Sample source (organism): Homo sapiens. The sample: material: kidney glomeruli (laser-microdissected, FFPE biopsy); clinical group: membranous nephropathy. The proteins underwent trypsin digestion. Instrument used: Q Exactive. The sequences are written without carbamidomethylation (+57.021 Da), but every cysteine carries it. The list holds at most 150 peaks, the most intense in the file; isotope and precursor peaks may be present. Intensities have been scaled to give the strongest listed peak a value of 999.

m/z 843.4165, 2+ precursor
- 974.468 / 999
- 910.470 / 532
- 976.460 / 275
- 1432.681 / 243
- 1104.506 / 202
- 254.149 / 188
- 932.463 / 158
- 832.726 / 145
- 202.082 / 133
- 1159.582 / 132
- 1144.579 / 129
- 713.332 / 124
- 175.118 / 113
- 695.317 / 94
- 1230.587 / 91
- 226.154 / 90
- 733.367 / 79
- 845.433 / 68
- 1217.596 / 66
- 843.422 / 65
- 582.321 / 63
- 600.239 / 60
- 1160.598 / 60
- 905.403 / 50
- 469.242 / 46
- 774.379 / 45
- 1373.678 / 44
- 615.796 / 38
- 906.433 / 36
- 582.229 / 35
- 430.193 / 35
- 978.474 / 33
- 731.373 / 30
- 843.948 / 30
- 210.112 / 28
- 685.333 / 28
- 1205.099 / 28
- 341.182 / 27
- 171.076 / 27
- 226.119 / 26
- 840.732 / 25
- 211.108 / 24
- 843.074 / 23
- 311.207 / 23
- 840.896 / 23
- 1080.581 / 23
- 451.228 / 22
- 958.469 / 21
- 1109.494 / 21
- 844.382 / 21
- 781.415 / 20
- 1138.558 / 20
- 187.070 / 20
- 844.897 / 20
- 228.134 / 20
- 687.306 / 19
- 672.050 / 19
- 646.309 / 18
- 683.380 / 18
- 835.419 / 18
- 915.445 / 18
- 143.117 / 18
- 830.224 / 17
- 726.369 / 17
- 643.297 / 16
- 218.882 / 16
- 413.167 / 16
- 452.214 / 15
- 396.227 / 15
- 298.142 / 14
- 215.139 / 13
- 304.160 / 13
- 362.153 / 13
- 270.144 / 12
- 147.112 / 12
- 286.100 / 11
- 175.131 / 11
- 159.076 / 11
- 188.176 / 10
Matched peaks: [(175.118, "y1"), (226.154, "a2"), (254.149, "b2"), (304.160, "y2"), (341.182, "b3"), (451.228, "b4-H2O"), (452.214, "b4-NH3"), (469.242, "b4"), (582.321, "b5"), (646.309, "y5"), (774.379, "y6"), (781.415, "b7"), (905.403, "y7"), (976.460, "y8"), (1104.506, "y9"), (1217.596, "y10"), (1432.681, "y12")]
Peptide: [+26.0157]-VQSQLQAMQENVER - 0.90
Calculated monoisotopic mass: 1684.8203 Da
Precursor error: -1.1 ppm
Protein match: Laminin subunit alpha-5 (LAMA5, O15230)
Protein positions: 2646-2659
Neutral mass: 1684.818 Da